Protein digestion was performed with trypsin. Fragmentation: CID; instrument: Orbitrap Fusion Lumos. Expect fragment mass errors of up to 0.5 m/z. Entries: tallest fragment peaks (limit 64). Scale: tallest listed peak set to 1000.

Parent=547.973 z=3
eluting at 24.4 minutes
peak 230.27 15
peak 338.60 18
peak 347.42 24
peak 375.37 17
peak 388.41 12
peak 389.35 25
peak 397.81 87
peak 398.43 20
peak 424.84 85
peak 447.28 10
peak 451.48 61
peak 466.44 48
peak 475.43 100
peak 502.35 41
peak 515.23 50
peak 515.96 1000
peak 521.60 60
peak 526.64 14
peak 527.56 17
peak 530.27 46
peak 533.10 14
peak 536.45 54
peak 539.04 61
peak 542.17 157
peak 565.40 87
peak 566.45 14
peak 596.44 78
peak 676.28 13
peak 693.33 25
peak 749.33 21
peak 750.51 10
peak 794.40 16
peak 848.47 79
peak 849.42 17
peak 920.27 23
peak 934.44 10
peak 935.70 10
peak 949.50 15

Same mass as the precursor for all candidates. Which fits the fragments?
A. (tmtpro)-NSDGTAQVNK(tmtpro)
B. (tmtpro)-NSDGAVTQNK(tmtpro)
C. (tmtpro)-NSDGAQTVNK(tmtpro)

Chosen: B ((tmtpro)-NSDGAVTQNK(tmtpro)).

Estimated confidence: 99%
Matched peaks: 451.48 -> y1, 565.40 -> y2, 693.33 -> y3, 347.42 -> y3 2+, 397.81 -> y4 2+, 749.33 -> b5, 848.47 -> b6, 424.84 -> b6 2+, 949.50 -> b7, 475.43 -> b7 2+, 596.44 -> b9 2+, 502.35 -> y7-H2O 2+, 466.44 -> b7-H2O 2+, 530.27 -> b8-H2O 2+, 542.17 -> p-H2O 3+, 566.45 -> y2 M+1, 750.51 -> b5 M+1, 849.42 -> b6 M+1